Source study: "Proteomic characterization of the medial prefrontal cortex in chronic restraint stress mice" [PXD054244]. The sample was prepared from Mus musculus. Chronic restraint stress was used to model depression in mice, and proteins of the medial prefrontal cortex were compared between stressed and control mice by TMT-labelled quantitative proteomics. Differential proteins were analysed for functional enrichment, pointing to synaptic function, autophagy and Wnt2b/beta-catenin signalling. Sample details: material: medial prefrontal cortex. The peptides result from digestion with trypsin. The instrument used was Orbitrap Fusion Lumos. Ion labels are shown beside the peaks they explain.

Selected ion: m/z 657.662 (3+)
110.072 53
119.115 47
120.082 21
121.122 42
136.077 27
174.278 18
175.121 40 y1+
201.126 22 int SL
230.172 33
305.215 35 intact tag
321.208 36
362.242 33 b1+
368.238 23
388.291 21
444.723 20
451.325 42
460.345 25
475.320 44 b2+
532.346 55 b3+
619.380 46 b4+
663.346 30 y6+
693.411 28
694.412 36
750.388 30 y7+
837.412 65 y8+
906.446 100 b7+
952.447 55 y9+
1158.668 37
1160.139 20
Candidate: [TMTpro]-GLGSGDDLDSSSLNSSR
Est. probability: 0.99
Mods: a TMTpro tag on the N-terminus
Chemical formula: C72[13C]7H132N22[15N]2O34
Theoretical neutral mass: 1969.9513 Da
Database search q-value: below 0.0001
Protein match: E3 ubiquitin-protein ligase RNF34 (Rnf34, Q99KR6)
Organism: Mus musculus
Order not shown by the fragments: G5-D7, S12-S16